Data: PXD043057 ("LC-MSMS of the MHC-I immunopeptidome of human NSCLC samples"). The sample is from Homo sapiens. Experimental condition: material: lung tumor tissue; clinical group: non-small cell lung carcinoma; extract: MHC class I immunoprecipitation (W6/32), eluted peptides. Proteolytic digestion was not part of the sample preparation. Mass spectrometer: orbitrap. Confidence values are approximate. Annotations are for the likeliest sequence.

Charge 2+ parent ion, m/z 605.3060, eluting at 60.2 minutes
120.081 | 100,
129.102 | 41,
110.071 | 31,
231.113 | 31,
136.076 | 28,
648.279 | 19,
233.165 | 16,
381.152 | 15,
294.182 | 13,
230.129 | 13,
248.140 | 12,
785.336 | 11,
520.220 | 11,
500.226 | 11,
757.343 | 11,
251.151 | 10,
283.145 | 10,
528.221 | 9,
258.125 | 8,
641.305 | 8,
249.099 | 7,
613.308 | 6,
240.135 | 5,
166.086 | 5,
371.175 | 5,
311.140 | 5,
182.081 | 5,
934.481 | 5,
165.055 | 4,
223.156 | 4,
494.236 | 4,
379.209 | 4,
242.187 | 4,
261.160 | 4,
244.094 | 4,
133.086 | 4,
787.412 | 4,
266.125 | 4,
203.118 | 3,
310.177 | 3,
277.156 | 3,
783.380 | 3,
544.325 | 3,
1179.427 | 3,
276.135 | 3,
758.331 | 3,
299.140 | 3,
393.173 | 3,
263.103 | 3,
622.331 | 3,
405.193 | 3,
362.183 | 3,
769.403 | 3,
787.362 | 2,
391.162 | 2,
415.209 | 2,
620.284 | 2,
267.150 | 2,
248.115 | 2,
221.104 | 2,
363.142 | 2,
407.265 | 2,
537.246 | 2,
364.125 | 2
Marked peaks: 110.071 imm(H), 120.081 imm(F), 166.086 y1, 223.156 internal HL-CO, 242.187 internal LK, 244.094 internal DQ, 248.140 a2, 251.151 internal HL, 258.125 b2-H2O, 263.103 internal FD, 266.125 internal QH, 276.135 b2, 277.156 y2-NH3, 294.182 y2, 379.209 internal QHL, 381.152 internal DQH, 391.162 internal FDQ, 393.173 b6-H2O++, 405.193 b3-H2O, 407.265 y3, 494.236 internal DQHL, 520.220 b4-H2O, 528.221 internal FDQH, 544.325 y4, 648.279 b5-H2O, 769.403 y6-H2O, 785.336 b6-H2O, 787.412 y6, 934.481 y7
Likeliest peptide: QFFDQHLKF (99%)
Modifications: none
Elemental formula: C59H80N14O14
Theoretical neutral mass: 1208.5978 Da
Error: -0.3 ppm
Backbone bonds with an ion: 6 of 8
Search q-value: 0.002
Taxon: Homo sapiens